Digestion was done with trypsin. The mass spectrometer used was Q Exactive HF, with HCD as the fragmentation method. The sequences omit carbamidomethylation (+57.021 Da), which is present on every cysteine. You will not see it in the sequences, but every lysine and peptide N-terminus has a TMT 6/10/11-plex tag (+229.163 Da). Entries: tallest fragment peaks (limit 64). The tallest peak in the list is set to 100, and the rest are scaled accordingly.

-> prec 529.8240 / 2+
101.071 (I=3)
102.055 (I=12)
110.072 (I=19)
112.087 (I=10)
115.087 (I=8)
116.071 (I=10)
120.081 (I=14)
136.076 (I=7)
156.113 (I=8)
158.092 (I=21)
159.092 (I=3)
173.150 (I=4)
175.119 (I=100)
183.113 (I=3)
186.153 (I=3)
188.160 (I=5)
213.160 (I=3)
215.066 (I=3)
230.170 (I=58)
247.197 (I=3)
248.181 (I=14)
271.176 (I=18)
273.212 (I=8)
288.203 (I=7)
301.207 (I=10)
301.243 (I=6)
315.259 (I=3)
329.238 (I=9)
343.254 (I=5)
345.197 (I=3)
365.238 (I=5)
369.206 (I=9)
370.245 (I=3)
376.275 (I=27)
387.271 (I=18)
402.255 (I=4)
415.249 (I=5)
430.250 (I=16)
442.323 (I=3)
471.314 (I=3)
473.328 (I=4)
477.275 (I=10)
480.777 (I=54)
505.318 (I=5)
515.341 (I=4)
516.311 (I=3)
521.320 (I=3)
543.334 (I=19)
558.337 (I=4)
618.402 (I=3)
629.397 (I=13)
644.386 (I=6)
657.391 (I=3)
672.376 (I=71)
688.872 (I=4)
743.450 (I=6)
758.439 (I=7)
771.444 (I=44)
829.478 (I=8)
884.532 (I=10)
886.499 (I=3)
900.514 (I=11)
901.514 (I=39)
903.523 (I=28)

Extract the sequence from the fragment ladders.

The precursor ion (m/z 529.8240, charge 2+) has a neutral mass of 1057.633 Da.

The y ions, taken from the C-terminus, build up from water plus a proton (19.018):
y1 175.119: +156.101 = R
y2 288.203: +113.084 = L/I
y3 387.271: +99.068 = V
y4 516.311: +129.040 = E
y5 629.397: +113.086 = L/I
y6 758.439: +129.042 = E
From the last y ion to the whole peptide (MH+): 300.20 = A with the terminal +229.16

In the b series, reading runs from the N-terminus and begins at a proton (1.007):
b1 301.207: +300.200 = A with the terminal +229.16
b2 430.250: +129.043 = E
b3 543.334: +113.084 = L/I
b4 672.376: +129.042 = E
b5 771.444: +99.068 = V
b6 884.532: +113.088 = L/I
Taking water and the last b ion from MH+ leaves 156.10 = R

The peptide that matches is AELEVLR, with a calculated mass of 1057.633 Da. Telling L from I takes more than these masses.

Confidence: near certain, 99%
Ion assignments:
- imm(E), 102.055
- imm(R-NH3), 112.087
- y1-NH3+, 158.092
- y1+, 175.119
- int VL, 213.160
- whole tag, 230.170
- y2-NH3+, 271.176
- a1+, 273.212
- y2+, 288.203
- b1+, 301.207
- y3-NH3+, 370.245
- y3+, 387.271
- a2+, 402.255
- b2+, 430.250
- a3+, 515.341
- y4+, 516.311
- b3+, 543.334
- y5+, 629.397
- b4+, 672.376
- a5+, 743.450
- y6+, 758.439
- b5+, 771.444
- b6+, 884.532